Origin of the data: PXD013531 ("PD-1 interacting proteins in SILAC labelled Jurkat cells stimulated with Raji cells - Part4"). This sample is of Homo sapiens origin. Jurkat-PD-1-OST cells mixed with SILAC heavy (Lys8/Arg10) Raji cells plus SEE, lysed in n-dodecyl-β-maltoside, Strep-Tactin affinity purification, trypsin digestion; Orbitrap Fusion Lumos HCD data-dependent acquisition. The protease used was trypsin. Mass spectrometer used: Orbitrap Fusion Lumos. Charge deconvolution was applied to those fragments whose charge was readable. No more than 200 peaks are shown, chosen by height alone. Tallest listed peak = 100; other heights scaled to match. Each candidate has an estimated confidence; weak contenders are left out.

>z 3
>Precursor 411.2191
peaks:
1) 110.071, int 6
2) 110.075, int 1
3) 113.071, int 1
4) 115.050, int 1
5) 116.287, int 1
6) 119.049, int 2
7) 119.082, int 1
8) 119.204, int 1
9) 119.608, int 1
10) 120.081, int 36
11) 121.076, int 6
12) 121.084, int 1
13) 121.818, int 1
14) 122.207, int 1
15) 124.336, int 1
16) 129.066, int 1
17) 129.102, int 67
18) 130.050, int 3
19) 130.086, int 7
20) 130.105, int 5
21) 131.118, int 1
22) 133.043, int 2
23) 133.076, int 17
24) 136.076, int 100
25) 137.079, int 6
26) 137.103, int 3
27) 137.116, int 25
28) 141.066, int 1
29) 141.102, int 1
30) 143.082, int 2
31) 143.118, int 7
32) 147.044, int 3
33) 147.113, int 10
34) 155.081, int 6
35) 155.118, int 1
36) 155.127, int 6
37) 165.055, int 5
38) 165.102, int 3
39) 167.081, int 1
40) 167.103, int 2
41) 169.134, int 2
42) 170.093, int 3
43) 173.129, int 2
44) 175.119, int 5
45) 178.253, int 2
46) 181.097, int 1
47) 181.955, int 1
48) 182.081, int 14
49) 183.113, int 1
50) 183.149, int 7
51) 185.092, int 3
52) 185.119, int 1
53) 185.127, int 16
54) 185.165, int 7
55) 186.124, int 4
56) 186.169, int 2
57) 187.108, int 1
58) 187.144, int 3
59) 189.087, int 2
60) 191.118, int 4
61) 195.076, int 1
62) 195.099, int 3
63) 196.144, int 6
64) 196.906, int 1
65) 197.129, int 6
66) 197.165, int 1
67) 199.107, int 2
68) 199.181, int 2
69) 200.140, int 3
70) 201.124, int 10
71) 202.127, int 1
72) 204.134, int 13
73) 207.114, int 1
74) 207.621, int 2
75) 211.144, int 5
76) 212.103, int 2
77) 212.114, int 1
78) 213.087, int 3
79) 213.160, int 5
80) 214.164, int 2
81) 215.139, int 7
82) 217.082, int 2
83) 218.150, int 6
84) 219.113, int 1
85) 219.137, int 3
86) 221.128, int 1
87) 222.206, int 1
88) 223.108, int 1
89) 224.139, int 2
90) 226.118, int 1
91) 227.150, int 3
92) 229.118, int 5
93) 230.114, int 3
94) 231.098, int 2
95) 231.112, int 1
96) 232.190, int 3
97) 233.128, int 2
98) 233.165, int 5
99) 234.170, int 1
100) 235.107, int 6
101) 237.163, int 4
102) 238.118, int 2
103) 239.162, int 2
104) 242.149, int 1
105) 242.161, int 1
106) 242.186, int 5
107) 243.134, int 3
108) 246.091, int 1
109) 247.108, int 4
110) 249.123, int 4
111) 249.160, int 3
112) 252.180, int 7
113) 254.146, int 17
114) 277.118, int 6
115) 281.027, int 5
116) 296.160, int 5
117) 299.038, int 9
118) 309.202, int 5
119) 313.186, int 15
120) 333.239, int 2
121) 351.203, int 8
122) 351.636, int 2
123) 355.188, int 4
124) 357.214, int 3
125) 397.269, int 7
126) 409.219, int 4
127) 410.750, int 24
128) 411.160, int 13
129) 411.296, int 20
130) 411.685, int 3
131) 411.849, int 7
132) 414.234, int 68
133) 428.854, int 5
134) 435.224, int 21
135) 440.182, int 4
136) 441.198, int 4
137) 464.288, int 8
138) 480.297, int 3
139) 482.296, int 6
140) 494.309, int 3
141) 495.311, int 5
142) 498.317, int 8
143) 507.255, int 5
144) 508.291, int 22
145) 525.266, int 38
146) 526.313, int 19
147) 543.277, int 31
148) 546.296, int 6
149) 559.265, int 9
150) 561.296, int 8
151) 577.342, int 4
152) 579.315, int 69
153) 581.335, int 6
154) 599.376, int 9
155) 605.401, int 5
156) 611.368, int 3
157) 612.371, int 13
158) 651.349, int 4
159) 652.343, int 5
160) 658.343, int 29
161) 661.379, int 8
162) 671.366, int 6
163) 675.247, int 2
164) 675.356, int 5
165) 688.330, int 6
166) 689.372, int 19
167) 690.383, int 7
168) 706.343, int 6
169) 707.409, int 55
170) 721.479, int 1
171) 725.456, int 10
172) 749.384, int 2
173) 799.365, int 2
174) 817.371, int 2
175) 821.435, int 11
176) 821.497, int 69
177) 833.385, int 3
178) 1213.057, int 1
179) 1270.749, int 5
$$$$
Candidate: K[Label:13C(6)15N(2)]IFEYETQR[Label:13C(6)15N(4)] (prob. 0.99)
Modified residues: a heavy SILAC label on K1 and a heavy SILAC label on R9
Elemental formula: C43[13C]12H84N8[15N]6O17
Intensity explained: 29%
Backbone bonds with an ion: 6 of 8
Precursor neutral mass: 1230.635 Da
Ions assigned: y1 = 185.127 | y2 = 313.186 | y3 = 414.234 | y3(2+) = 207.621 | y4 = 543.277 | y5 = 706.343 | b3 = 397.269 | b4 = 526.313 | b5 = 689.372 | y2-NH3 = 296.160 | y3-NH3(2+) = 199.107 | y4-H2O = 525.266 | y5-H2O = 688.330 | y6-H2O = 817.371 | b2-H2O = 232.190 | b5-H2O = 671.366 | a2 = 222.206 | a4 = 498.317 | a5 = 661.379 | int(FEY) = 440.182 | F immonium = 120.081 | Y immonium = 136.076 | F immonium 13C = 121.084 | Y immonium 13C = 137.079